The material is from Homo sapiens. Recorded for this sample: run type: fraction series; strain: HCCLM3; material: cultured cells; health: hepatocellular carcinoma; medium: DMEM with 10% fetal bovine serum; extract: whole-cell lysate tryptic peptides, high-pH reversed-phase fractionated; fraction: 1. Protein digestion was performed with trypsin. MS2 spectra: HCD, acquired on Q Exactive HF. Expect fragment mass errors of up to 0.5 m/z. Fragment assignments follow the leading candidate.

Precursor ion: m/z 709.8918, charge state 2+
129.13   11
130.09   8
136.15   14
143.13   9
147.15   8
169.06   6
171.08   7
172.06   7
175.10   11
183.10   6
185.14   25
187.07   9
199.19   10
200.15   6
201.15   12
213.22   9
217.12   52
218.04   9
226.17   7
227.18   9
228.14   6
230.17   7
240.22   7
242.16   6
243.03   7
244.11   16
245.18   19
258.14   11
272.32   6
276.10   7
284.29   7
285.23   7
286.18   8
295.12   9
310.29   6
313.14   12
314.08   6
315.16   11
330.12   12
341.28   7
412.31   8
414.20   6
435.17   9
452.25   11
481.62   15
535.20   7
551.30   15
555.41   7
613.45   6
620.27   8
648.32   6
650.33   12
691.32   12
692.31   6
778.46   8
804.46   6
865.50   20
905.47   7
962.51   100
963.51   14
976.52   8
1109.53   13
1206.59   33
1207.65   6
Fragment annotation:
175.10 → y1 +R
452.25 → y3 +YN
551.30 → y4 +V
650.33 → y5 +V
778.46 → y6 +Q
865.50 → y7 +S
962.51 → y8 +P
1109.53 → y9 +F
555.41 → y9^2+
1206.59 → y10 +P
213.22 → b2 +VL
310.29 → b3 +P
435.17 → y3-NH3
185.14 → a2
613.45 → a6
136.15 → imm(Y)
963.51 → y8 iso1
1207.65 → y10 iso1
Assignment: VLPFPSQVVYNR
Assignment confidence: 99%
Molecular formula: C67H103N17O17; Calculated monoisotopic mass: 1417.7718 Da; Precursor mass error: -1.9 ppm; Share of listed intensity explained: 42%